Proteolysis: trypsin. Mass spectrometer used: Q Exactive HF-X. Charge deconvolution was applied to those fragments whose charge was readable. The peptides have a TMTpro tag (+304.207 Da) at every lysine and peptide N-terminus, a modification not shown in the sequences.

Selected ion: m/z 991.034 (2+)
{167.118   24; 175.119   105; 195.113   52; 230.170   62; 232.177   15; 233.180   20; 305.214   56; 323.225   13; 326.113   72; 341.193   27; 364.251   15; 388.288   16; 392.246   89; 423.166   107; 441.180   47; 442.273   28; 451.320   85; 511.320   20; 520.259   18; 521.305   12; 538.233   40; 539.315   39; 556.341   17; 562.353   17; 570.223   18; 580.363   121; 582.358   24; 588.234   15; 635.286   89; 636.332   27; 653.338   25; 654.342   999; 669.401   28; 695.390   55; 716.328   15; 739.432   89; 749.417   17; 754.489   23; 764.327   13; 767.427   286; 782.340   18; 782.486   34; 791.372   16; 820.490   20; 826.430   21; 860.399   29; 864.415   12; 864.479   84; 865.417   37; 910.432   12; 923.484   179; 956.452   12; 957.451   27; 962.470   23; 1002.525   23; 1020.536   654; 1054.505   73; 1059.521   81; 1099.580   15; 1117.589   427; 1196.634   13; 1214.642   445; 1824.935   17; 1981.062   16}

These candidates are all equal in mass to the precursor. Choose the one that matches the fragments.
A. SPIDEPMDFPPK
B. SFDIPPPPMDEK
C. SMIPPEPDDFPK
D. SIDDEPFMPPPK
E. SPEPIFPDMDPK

B fits best.

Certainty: secure
Ions assigned:
451.320  y1
580.363  y2
695.390  y3
826.430  y4
923.484  y5
1020.536  y6
1117.589  y7
1214.642  y8
392.246  b1
539.315  b2
654.342  b3
767.427  b4
864.479  b5
562.353  y2-18
1002.525  y6-18
1099.580  y7-18
1196.634  y8-18
521.305  b2-18
636.332  b3-18
749.417  b4-18
364.251  a1
511.320  a2
739.432  a4
1981.062  parent
167.118  int. PP-28
195.113  int. PP
441.180  int. PPMD
520.259  int. PPPPM
538.233  int. PPPMD
570.223  int. PPMDE
635.286  int. PPPPMD
305.214  cleaved tag